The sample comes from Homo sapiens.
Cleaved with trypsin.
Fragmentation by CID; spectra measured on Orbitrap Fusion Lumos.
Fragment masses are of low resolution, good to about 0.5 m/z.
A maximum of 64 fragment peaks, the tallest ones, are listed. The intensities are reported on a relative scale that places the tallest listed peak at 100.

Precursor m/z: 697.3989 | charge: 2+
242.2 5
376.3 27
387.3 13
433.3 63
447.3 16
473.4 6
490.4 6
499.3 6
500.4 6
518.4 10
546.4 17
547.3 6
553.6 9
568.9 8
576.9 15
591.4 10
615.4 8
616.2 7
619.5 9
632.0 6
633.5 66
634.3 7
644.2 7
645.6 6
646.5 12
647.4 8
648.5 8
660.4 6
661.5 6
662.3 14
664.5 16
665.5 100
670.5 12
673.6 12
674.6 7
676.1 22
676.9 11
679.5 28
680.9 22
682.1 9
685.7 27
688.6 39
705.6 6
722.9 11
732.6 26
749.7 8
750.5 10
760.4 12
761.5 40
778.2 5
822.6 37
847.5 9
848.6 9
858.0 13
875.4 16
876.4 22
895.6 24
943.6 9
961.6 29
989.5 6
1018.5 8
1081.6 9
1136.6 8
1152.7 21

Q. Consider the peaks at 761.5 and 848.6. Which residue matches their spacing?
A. The spacing of 87.1 matches serine (S), whose residue mass is 87.0.

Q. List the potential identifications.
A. LQAGEYVSLGK(+229.16), confident

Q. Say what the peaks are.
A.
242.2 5 b(2)
376.3 27 y(1)
387.3 13 n/a
433.3 63 y(2)
447.3 16 n/a
473.4 6 n/a
490.4 6 n/a
499.3 6 b(5)
500.4 6 n/a
518.4 10 n/a
546.4 17 y(3)
547.3 6 y(3) isotope
553.6 9 n/a
568.9 8 n/a
576.9 15 y(9)^2
591.4 10 n/a
615.4 8 n/a
616.2 7 n/a
619.5 9 n/a
632.0 6 y(10)-H2O^2
633.5 66 y(4)
634.3 7 y(4) isotope
644.2 7 n/a
645.6 6 n/a
646.5 12 n/a
647.4 8 n/a
648.5 8 n/a
660.4 6 n/a
661.5 6 n/a
662.3 14 b(6)
664.5 16 n/a
665.5 100 n/a
670.5 12 n/a
673.6 12 n/a
674.6 7 n/a
676.1 22 n/a
676.9 11 n/a
679.5 28 n/a
680.9 22 n/a
682.1 9 n/a
685.7 27 n/a
688.6 39 p-H2O^2
705.6 6 n/a
722.9 11 n/a
732.6 26 y(5)
749.7 8 n/a
750.5 10 n/a
760.4 12 n/a
761.5 40 b(7)
778.2 5 n/a
822.6 37 n/a
847.5 9 n/a
848.6 9 b(8)
858.0 13 n/a
875.4 16 n/a
876.4 22 n/a
895.6 24 y(6)
943.6 9 b(9)-H2O
961.6 29 b(9)
989.5 6 n/a
1018.5 8 b(10)
1081.6 9 y(8)
1136.6 8 n/a
1152.7 21 y(9)

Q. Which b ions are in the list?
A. b2, b5, b6, b7, b8, b9 and b10.

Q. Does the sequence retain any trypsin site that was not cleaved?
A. No site was missed.

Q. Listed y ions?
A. y1, y2, y3, y4, y5, y6, y8 and y9.

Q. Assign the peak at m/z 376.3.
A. The m/z 376.3 peak is y(1), meaning the last residue (K), charge 1+.